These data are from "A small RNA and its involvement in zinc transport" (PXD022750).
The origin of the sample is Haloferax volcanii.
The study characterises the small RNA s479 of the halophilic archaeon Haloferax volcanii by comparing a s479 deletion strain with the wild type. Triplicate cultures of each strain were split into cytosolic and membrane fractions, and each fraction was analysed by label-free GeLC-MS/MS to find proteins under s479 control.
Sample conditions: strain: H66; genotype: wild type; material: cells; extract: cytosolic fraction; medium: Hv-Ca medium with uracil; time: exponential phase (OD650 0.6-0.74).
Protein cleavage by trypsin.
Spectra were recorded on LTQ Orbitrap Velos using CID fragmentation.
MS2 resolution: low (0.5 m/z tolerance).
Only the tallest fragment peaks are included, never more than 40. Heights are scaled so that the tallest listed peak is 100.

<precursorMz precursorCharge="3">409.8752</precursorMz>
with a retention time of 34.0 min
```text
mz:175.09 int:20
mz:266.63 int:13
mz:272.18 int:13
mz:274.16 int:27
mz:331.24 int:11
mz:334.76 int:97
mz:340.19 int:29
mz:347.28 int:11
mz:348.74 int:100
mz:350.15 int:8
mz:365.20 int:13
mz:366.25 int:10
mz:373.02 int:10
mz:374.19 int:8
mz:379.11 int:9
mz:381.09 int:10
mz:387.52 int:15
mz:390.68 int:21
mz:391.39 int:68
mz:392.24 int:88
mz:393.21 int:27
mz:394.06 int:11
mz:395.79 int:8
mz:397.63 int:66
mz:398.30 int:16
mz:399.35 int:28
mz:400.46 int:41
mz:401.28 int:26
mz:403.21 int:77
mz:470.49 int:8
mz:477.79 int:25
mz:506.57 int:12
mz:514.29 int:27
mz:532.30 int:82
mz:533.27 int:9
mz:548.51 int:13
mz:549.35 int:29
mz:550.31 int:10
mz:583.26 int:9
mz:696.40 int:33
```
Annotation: 175.09 is y1, 274.16 is y2, 348.74 is b7++, 403.21 is y3, 477.79 is b9++, 514.29 is y4-H2O, 532.30 is y4, 533.27 is y4 13C, 549.35 is b6, 550.31 is b6 13C, 696.40 is b7
What it could be:
1. GLHPSGFEEVR, probability 99%
PTMs: none
Elemental formula: C54H82N16O17
Theoretical neutral mass: 1226.6044 Da
Precursor mass error: -0.5 ppm
Share of listed intensity explained: 39%
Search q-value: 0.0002
Protein: Large ribosomal subunit protein eL32 (FQA18_18285, A0A558FWI8)
Residues: 171-181
Measured neutral mass: 1226.604 Da